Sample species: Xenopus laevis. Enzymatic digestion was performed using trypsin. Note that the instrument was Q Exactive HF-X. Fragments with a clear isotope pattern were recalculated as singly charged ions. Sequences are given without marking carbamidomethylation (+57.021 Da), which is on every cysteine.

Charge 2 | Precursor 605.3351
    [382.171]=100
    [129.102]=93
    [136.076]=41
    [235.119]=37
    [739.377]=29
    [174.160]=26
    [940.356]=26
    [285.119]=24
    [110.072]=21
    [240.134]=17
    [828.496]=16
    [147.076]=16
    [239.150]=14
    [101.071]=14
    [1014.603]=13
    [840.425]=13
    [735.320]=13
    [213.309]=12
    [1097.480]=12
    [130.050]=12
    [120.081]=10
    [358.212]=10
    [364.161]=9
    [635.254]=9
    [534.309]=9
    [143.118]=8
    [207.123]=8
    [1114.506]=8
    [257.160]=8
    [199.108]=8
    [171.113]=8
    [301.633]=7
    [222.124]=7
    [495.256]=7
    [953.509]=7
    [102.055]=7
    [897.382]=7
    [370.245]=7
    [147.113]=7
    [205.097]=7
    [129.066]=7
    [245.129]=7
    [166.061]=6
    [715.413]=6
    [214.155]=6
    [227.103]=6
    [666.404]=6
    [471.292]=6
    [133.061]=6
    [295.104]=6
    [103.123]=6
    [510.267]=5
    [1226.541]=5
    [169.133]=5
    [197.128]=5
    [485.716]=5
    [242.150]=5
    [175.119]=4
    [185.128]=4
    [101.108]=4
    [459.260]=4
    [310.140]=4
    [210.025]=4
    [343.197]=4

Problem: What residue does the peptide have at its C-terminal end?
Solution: Glutamate (E).

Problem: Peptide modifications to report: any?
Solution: No reportable modification.

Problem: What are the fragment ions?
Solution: 101.071 is imm Q; 101.108 is a1; 102.055 is imm E; 110.072 is imm H; 120.081 is imm F; 130.050 is y1-H2O; 239.150 is b2-H2O; 240.134 is b2-NH3; 257.160 is b2; 285.119 is y2; 343.197 is int(QIT); 358.212 is b6^2+; 364.161 is y3-H2O; 370.245 is b3; 382.171 is y3; 459.260 is int(ITPF); 471.292 is b4; 495.256 is y4; 715.413 is b6; 739.377 is y6; 828.496 is b7; 840.425 is y7; 953.509 is y8

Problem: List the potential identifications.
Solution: KQITPFLPHE
Chance of being right: 0.99